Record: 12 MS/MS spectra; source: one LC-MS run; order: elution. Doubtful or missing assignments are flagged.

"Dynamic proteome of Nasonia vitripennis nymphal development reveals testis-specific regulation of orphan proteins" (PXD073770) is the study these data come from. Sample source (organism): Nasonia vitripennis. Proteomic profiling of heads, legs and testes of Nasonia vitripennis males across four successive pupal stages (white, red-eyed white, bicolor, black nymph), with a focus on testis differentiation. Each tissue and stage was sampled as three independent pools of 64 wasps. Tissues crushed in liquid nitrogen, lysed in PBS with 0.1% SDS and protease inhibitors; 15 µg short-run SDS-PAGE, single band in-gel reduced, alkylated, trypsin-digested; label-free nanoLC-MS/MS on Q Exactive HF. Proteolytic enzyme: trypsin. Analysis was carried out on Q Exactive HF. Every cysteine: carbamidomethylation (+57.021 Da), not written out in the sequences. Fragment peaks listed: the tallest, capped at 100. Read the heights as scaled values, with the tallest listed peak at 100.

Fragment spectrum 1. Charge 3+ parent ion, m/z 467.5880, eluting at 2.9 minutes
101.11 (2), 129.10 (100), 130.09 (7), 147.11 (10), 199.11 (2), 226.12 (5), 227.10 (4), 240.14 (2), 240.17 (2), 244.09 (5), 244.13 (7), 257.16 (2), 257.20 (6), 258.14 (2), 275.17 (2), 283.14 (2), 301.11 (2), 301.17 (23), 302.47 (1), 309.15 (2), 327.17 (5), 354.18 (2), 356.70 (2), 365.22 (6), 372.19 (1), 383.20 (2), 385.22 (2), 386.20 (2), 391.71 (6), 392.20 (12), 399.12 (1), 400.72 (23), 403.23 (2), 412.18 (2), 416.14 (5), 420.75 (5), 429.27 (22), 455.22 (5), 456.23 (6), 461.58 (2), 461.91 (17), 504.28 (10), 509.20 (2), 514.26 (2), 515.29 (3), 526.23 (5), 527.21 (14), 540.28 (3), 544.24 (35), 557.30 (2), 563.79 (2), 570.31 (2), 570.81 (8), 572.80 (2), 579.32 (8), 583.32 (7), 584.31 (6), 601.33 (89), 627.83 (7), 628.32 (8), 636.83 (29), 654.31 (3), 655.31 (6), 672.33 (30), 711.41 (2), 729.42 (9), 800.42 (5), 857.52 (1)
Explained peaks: 147.11 (y_1), 275.17 (y_2), 403.23 (y_3), 504.28 (y_4), 601.33 (y_5), 301.17 (y_5^2+), 729.42 (y_6), 365.22 (y_6^2+), 857.52 (y_7), 429.27 (y_7^2+), 515.29 (y_9^2+), 579.32 (y_10^2+), 636.83 (y_11^2+), 244.13 (b_2), 372.19 (b_3), 544.24 (b_5), 672.33 (b_6), 800.42 (b_7), 400.72 (b_7^2+), 563.79 (b_10^2+), 627.83 (b_11^2+), 129.10 (y_1-H2O), 130.09 (y_1-NH3), 257.16 (y_2-H2O), 258.14 (y_2-NH3), 385.22 (y_3-H2O), 386.20 (y_3-NH3), 583.32 (y_5-H2O), 584.31 (y_5-NH3), 711.41 (y_6-H2O), 356.70 (y_6-NH3^2+), 420.75 (y_7-NH3^2+), 570.31 (y_10-H2O^2+), 570.81 (y_10-NH3^2+), 628.32 (y_11-NH3^2+), 226.12 (b_2-H2O), 227.10 (b_2-NH3), 354.18 (b_3-H2O), 412.18 (b_4-NH3), 526.23 (b_5-H2O), 527.21 (b_5-NH3), 654.31 (b_6-H2O), 655.31 (b_6-NH3), 391.71 (b_7-H2O^2+), 392.20 (b_7-NH3^2+), 101.11 (a_1), 461.58 (precursor-H2O^3+), 461.91 (precursor-NH3^3+), 199.11 (internal-PT), 244.09 (internal-DQ), 257.20 (internal-KK), 301.11 (internal-DQG), 309.15 (internal-PTQ-H2O), 327.17 (internal-PTQ), 416.14 (internal-DQGD), 455.22 (internal-PTQQ)
Leading candidate: KDQGDKKPTQQK
P(correct): 0.99
Chemical formula: C58H101N19O21
Calculated monoisotopic mass: 1399.7419 Da
Stretches of unproven order: G4-D5

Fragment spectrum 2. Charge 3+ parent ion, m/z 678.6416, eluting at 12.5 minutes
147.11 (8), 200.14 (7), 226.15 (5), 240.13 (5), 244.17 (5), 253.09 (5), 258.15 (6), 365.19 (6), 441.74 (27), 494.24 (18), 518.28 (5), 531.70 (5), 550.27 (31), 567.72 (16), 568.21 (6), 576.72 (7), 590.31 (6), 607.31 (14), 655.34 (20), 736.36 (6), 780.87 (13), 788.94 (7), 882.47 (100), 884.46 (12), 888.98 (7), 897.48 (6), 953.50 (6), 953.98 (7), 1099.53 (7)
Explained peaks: no assignments
Leading candidate: unassigned

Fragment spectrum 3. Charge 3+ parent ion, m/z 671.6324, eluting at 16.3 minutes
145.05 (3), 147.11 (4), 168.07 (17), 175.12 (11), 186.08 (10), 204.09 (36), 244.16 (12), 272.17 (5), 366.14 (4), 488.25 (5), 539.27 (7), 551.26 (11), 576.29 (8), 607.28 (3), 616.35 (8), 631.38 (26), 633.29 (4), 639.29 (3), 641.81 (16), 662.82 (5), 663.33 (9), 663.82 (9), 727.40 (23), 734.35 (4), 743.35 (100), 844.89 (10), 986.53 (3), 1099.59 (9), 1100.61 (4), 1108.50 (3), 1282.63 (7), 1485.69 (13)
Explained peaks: no assignments
Leading candidate: no confident match

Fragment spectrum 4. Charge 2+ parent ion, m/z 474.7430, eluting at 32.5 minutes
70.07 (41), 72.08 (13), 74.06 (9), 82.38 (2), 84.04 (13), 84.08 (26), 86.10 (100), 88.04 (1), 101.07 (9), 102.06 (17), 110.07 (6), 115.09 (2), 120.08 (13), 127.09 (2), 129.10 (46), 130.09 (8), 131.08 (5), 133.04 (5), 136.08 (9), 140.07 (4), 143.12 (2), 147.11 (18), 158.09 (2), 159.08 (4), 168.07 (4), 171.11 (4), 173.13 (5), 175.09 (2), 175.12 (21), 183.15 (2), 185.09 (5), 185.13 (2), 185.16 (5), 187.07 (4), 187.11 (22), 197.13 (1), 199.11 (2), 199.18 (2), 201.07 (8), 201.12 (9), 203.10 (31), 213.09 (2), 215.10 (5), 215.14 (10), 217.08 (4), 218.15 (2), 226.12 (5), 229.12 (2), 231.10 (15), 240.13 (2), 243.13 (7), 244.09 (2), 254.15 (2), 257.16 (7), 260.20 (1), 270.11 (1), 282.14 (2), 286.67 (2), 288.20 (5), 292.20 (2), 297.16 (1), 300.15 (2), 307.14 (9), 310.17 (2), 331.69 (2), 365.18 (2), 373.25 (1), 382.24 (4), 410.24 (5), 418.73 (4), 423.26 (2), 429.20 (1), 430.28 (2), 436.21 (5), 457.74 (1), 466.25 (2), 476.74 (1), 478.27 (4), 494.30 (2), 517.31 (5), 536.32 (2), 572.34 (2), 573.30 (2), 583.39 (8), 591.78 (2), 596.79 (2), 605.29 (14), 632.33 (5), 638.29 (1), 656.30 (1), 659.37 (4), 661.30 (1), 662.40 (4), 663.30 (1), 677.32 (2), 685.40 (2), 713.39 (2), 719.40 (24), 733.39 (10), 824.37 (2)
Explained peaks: 147.11 (y_1), 310.17 (y_2), 605.29 (y_5), 231.10 (b_2), 129.10 (y_1-H2O), 130.09 (y_1-NH3), 213.09 (b_2-H2O), 74.06 (a_1), 203.10 (a_2), 84.04 (imm E-H2O), 84.08 (imm K-NH3), 86.10 (imm L/I), 102.06 (imm E), 110.07 (imm H), 136.08 (imm Y)
Leading candidate: TELSHAYK
P(correct): 0.25
Close rivals: something else - 0.75

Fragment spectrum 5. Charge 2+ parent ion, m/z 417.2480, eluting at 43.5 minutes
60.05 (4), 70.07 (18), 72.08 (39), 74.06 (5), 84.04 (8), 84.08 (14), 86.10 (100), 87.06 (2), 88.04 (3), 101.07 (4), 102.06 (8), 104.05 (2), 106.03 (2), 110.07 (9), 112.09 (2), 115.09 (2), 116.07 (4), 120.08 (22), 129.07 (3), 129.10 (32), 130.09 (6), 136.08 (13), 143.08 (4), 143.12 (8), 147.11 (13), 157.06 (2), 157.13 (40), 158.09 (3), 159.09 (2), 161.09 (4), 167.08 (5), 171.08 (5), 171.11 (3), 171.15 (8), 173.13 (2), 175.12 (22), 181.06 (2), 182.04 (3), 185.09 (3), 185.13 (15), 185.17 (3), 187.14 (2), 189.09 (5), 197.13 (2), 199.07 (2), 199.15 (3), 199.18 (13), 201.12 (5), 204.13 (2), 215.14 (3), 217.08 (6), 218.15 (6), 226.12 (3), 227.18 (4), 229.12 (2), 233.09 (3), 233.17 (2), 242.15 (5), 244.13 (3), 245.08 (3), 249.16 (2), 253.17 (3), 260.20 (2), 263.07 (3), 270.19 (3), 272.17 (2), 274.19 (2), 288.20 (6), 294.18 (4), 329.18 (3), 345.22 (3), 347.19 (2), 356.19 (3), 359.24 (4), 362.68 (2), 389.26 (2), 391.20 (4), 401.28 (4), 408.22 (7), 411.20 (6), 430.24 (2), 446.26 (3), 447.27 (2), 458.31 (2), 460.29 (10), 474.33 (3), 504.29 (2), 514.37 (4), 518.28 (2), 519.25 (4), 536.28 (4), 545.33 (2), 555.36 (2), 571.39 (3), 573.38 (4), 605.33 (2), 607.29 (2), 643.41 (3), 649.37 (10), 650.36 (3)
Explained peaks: 147.11 (y_1), 294.18 (y_2), 408.22 (y_3), 536.28 (y_4), 649.37 (y_5), 185.13 (b_2), 129.10 (y_1-H2O), 130.09 (y_1-NH3), 391.20 (y_3-NH3), 519.25 (y_4-NH3), 157.13 (a_2), 356.19 (internal-LQN), 84.04 (imm Q-NH3), 84.08 (imm K-NH3), 86.10 (imm L/I), 87.06 (imm N), 101.07 (imm Q), 120.08 (imm F)
Leading candidate: ALLQNFK
P(correct): 0.80
Close rivals: something else - 0.20

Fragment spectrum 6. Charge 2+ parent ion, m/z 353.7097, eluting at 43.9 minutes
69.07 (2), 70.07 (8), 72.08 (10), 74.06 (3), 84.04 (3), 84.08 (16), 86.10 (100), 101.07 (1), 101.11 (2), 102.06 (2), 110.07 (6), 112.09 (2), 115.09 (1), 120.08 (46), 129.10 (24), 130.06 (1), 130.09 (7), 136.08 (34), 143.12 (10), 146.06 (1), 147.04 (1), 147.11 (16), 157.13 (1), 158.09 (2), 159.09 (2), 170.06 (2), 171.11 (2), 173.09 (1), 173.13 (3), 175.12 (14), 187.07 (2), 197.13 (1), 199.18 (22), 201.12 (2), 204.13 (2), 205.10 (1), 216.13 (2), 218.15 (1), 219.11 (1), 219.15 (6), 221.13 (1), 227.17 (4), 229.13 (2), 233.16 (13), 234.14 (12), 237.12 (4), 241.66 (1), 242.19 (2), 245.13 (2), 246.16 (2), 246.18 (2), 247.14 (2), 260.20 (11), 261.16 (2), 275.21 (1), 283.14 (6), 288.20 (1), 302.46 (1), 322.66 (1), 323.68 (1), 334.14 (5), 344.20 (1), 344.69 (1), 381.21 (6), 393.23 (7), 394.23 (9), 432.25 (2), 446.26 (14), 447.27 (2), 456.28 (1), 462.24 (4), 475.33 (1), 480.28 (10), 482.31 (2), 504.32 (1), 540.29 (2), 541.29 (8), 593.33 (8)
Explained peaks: no assignments
Leading candidate: unassigned

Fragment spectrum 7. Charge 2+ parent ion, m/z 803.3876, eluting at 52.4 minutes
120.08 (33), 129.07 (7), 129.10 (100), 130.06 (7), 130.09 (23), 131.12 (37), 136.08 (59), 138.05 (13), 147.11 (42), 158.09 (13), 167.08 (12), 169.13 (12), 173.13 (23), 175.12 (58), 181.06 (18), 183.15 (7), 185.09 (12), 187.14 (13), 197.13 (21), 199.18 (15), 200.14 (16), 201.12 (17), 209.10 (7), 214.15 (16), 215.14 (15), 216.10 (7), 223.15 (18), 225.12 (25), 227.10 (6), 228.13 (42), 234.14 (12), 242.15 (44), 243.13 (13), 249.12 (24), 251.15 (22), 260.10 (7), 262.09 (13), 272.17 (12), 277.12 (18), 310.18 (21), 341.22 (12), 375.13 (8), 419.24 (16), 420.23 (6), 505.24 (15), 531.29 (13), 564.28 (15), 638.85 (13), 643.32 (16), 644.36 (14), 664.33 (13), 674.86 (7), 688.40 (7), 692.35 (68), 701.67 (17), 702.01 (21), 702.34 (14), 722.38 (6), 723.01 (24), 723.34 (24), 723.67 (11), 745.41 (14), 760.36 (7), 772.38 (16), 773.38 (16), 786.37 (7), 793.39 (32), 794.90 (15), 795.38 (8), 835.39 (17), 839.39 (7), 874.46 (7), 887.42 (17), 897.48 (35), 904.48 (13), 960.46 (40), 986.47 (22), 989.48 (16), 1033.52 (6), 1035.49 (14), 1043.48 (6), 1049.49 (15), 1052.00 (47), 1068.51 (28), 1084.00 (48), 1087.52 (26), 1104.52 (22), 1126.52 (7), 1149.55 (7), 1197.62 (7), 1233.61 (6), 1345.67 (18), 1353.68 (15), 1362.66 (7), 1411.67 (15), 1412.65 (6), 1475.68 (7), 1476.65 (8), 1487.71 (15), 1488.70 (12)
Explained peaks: no assignments
Leading candidate: not identified

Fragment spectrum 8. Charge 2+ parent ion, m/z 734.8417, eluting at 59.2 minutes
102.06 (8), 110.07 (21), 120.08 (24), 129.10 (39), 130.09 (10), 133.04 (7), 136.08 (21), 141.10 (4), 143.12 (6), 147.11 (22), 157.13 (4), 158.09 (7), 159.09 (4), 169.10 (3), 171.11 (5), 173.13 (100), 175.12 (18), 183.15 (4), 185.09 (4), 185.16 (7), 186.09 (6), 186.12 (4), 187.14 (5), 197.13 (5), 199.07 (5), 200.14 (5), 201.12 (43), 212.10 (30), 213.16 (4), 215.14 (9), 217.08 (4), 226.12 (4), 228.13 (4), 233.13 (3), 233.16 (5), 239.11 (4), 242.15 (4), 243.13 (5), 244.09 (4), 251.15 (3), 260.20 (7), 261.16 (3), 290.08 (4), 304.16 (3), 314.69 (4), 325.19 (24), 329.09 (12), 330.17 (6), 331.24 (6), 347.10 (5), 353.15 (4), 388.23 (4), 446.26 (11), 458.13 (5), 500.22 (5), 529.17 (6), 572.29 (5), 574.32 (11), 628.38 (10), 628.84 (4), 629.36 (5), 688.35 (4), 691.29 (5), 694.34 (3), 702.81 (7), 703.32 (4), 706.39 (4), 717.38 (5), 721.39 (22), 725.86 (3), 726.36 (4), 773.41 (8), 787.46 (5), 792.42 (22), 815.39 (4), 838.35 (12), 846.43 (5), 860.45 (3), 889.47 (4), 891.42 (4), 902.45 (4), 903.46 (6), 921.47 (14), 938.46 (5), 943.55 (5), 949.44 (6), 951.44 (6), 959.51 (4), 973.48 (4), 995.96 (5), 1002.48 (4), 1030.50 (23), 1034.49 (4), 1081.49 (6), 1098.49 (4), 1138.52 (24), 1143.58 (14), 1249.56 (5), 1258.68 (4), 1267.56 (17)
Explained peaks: 147.11 (y_1), 260.20 (y_2), 331.24 (y_3), 446.26 (y_4), 574.32 (y_5), 721.39 (y_6), 792.42 (y_7), 921.47 (y_8), 1081.49 (y_9), 1138.52 (y_10), 1267.56 (y_11), 201.12 (b_2), 330.17 (b_3), 129.10 (y_1-H2O), 130.09 (y_1-NH3), 903.46 (y_8-H2O), 173.13 (a_2), 329.09 (internal-EGC-H2O), 347.10 (internal-EGC), 102.06 (imm E), 120.08 (imm F), 133.04 (imm C(cam))
Leading candidate: SIEGCEAFQDALK at M+1
P(correct): 0.90
Chemical formula: C62H98N16O23S
Calculated monoisotopic mass: 1466.6711 Da
Stretches of unproven order: S1-I2

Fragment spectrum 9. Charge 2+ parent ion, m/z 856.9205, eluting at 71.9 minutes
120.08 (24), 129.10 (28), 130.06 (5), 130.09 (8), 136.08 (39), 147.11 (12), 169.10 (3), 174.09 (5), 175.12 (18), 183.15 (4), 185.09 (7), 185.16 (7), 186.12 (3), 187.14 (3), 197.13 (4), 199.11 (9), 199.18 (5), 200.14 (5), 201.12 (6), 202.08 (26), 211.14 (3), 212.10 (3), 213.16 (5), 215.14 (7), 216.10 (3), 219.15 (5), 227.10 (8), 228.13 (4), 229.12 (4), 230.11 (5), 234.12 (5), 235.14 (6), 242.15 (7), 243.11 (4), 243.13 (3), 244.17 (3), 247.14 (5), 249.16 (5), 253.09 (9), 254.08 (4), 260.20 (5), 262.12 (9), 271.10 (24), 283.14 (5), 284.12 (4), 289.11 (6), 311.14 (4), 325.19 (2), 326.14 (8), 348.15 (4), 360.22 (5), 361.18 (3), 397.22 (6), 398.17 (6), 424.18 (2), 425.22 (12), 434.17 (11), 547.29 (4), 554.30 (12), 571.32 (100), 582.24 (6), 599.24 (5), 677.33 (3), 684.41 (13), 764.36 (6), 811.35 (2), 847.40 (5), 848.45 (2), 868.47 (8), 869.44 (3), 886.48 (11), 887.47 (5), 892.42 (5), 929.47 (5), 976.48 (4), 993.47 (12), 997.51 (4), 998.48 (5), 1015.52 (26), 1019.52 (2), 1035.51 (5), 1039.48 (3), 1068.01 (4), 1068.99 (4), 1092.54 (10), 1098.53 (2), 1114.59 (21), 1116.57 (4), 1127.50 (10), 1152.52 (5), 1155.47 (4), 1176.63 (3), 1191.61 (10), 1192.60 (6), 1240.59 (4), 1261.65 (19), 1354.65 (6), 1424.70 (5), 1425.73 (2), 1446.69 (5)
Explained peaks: no assignments
Leading candidate: unidentified

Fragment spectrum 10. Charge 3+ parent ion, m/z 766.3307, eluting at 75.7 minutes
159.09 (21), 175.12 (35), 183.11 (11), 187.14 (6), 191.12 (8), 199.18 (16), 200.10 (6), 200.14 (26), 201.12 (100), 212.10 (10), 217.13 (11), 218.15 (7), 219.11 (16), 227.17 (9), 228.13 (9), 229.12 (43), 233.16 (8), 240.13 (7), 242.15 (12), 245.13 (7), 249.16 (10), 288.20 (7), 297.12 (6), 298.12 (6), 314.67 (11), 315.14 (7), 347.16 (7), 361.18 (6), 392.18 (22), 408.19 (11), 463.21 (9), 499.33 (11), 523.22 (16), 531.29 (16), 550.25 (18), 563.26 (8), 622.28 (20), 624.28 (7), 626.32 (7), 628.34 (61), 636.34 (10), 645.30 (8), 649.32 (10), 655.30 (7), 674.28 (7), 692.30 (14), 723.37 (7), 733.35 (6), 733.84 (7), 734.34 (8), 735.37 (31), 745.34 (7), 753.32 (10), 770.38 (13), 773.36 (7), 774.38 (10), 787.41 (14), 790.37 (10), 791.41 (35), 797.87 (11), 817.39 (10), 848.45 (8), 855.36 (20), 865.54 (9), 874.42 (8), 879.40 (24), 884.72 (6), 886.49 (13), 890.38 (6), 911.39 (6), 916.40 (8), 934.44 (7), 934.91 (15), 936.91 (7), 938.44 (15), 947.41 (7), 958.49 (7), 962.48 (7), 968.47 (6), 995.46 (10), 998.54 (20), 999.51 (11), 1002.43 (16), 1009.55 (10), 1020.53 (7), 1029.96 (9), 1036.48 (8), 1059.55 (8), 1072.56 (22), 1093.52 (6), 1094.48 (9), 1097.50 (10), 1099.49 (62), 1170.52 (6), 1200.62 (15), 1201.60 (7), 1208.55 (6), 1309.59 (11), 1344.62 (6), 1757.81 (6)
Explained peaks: no assignments
Leading candidate: no confident match

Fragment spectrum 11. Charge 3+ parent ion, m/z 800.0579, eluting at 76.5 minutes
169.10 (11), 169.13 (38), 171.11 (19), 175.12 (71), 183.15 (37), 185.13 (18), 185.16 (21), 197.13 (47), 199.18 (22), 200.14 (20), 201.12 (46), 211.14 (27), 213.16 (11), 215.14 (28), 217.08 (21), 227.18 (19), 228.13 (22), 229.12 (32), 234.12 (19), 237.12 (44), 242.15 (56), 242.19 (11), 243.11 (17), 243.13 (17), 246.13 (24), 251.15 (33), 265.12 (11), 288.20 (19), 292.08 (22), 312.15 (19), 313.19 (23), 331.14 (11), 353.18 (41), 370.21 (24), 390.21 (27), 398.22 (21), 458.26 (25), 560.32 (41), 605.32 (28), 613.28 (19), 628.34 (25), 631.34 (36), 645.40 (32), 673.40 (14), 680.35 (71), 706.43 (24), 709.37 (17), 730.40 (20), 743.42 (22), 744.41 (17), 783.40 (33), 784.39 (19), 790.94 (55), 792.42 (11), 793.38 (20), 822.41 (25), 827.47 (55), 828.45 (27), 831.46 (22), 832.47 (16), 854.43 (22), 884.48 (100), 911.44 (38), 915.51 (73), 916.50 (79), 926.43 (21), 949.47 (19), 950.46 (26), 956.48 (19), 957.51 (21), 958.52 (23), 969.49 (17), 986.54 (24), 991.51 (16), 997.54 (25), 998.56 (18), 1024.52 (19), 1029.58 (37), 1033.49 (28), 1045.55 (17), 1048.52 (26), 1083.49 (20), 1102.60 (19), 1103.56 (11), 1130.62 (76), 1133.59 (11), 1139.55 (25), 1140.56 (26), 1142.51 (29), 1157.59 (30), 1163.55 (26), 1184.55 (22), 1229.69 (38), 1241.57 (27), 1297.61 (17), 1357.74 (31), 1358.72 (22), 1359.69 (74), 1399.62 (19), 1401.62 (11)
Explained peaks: 631.34 (y_6), 730.40 (y_7), 827.47 (y_8), 884.48 (y_9), 1157.59 (y_11), 292.08 (b_2), 1142.51 (b_9), 1241.57 (b_10), 1401.62 (b_11), 1140.56 (y_11-NH3), 1045.55 (y_19-NH3^2+)
Leading candidate: MCSYFKDPLVCIGPVAADQVK
P(correct): 0.90
Chemical formula: C106H168N26O31S3
Calculated monoisotopic mass: 2397.1531 Da
From protein: Prohormone-3 (A0A7M7LM77)
Position in protein: 177-197
Stretches of unproven order: M1-C2, S3-L9, A16-K21

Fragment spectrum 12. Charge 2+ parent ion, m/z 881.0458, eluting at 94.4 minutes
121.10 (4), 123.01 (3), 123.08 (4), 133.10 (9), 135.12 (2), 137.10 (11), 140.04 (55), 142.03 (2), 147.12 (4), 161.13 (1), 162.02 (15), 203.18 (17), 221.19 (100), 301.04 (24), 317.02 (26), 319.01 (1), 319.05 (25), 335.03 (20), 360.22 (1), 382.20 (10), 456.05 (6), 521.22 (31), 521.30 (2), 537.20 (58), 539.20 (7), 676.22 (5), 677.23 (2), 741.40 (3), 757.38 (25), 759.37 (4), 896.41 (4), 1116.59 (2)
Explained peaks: no assignments
Leading candidate: no confident match